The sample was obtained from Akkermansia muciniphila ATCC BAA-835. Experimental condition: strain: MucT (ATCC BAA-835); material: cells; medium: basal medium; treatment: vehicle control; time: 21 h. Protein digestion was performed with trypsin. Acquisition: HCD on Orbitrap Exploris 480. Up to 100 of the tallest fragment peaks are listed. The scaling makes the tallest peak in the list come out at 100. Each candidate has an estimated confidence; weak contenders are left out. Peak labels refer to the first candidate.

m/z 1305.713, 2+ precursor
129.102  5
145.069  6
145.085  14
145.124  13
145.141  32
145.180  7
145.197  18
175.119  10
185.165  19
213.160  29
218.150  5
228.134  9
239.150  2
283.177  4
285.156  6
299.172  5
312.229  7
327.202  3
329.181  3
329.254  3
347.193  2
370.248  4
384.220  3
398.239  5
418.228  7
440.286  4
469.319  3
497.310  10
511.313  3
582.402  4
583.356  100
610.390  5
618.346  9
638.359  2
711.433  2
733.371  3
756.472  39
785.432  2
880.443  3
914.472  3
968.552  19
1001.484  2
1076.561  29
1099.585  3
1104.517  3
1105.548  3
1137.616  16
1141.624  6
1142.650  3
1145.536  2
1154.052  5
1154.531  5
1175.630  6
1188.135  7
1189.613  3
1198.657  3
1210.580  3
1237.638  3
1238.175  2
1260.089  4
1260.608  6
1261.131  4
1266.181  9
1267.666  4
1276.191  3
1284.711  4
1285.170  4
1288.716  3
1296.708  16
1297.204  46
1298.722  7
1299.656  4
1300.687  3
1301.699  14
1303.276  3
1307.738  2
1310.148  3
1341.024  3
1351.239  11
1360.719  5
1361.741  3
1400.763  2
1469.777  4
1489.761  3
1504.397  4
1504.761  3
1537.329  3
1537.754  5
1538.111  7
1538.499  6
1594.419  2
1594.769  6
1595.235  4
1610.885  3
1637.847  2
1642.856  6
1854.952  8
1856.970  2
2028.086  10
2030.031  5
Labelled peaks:
175.119  y(1) +R
756.472  y(7)
968.552  y(9) +PD
1299.656  y(12) +MAE
1469.777  y(14) +AV
2028.086  y(19)
583.356  b(5)
1141.624  b(10)
1642.856  b(15)
1854.952  b(17) +PD
1105.548  b(21) 2+
239.150  b(2)-NH3
1296.708  prec-H2O 2+
1297.204  prec-NH3 2+
285.156  internal AVN
299.172  internal NAL
398.239  internal VNAL
Peptide call: VRVLDGIKMEAVMAEPDAVNALIR
ID confidence: high
Mods: none | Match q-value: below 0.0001 | Taxon: Akkermansia muciniphila